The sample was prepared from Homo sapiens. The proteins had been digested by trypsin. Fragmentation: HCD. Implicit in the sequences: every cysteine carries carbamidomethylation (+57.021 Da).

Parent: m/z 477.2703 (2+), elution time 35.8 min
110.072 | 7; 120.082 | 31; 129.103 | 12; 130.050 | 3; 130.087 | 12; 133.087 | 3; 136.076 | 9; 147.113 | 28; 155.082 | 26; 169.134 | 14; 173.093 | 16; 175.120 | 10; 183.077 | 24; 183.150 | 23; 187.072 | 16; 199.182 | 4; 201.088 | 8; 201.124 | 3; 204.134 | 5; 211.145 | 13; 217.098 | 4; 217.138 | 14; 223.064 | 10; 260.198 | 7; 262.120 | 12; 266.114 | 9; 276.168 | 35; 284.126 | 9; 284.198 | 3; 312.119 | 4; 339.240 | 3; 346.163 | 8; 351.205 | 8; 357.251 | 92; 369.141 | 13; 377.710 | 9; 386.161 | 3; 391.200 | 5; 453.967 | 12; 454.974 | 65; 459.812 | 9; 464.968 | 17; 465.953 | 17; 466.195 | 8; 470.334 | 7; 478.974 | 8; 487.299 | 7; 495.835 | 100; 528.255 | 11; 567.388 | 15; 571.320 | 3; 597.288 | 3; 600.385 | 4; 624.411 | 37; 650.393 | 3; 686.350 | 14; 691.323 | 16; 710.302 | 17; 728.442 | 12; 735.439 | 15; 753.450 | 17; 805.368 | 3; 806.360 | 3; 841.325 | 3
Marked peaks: 147.113 -> y1 | 260.198 -> y2 | 357.251 -> y3 | 470.334 -> y4 | 567.388 -> y5 | 284.198 -> y5^2 | 624.411 -> y6 | 753.450 -> y7 | 201.088 -> b2 | 597.288 -> b6 | 129.103 -> y1-H2O | 130.087 -> y1-NH3 | 339.240 -> y3-H2O | 735.439 -> y7-H2O | 183.077 -> b2-H2O | 312.119 -> b3-H2O | 369.141 -> b4-H2O | 466.195 -> b5-H2O | 173.093 -> a2 | 266.114 -> int(EGP-H2O) | 284.126 -> int(EGP)
Best hit: EAEGPLPIK
Estimated probability: 0.99
PTMs: none; Formula: C43H72N10O14; Calculated monoisotopic mass: 952.5229 Da; Explained intensity: 37%; Bonds covered: 7 of 8; Observed mass: 952.526 Da; Order not fixed by the main ion series: E1-A2